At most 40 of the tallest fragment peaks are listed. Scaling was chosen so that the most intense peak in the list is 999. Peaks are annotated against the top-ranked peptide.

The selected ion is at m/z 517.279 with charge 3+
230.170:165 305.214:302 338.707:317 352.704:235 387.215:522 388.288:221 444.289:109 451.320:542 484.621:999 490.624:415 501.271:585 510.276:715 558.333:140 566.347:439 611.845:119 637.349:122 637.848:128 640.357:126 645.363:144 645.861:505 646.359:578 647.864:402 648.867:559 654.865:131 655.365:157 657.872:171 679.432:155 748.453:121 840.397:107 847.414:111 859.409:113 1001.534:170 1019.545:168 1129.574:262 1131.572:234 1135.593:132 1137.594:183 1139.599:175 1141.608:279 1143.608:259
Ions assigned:
y1 +K(tmtpro): 451.320
y2 +D: 566.347
y3 +L: 679.432
b3++ +(tmtpro)-RNE: 352.704
y4-H3PO4: 748.453
b2-NH3: 558.333
b4-H3PO4++: 387.215
b6-H3PO4: 1001.534
b6-H3PO4++: 501.271
precursor-H3PO4+++: 484.621
intact tag: 305.214
Candidate: (tmtpro)-RNES(ph)LDK(tmtpro) (prob. 99%)
Modifications: a TMTpro tag on the N-terminus, phosphorylation on S4 and a TMTpro tag on K7
Molecular formula: C50[13C]14H111N14[15N]4O23P
Calculated mass: 1548.8158 Da
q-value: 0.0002
Protein's organism: Plasmodium falciparum

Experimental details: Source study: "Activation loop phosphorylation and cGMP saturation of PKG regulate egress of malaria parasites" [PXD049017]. Sample source (organism): Plasmodium falciparum 3D7. The proteins had been digested by trypsin. Fragmentation by HCD; spectra measured on Orbitrap Eclipse.